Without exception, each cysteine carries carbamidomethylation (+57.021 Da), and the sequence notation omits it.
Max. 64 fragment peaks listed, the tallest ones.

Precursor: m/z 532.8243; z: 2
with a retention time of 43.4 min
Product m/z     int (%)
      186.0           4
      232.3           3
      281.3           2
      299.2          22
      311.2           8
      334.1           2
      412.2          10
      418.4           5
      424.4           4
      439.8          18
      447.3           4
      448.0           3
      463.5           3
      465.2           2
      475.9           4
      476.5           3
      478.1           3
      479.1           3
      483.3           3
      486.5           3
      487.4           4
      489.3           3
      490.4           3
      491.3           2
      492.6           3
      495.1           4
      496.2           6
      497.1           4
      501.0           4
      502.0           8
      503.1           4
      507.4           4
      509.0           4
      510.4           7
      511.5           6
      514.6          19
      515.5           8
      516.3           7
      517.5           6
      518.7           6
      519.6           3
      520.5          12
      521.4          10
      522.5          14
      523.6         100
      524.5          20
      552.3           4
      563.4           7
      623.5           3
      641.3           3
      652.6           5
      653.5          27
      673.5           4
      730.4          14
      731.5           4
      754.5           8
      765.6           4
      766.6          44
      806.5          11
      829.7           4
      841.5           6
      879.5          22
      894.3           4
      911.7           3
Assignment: NALLTQISAK[+6.0201], 99%
Precursor error: +0.7 ppm; Explained intensity: 47%; Backbone bonds with an ion: 7 of 9; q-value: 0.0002; Protein's organism: Mus musculus; Observed mass: 1063.634 Da; Residues whose order the peaks leave open: N1-A2, A9-K10
Peak identities: 311.2 (y3), 424.4 (y4), 552.3 (y5), 653.5 (y6), 766.6 (y7), 879.5 (y8), 186.0 (b2), 299.2 (b3), 412.2 (b4), 641.3 (b6), 754.5 (b7), 841.5 (b8), 523.6 (parent-H2O²⁺)

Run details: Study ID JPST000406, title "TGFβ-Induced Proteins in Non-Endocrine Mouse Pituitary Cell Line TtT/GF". Source species: Mus musculus. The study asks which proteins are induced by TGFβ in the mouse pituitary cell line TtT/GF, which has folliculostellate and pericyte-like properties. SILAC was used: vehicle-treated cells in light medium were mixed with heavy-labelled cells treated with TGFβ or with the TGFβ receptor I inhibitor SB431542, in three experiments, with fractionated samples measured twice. Sample conditions: strain: TtT/GF; material: cultured cells; silac mix: vehicle (light) and TGFβ (heavy); fraction: fraction 20. Cleavage enzyme: trypsin. Note that the instrument was LTQ Orbitrap. MS2 resolution: low (0.5 m/z tolerance).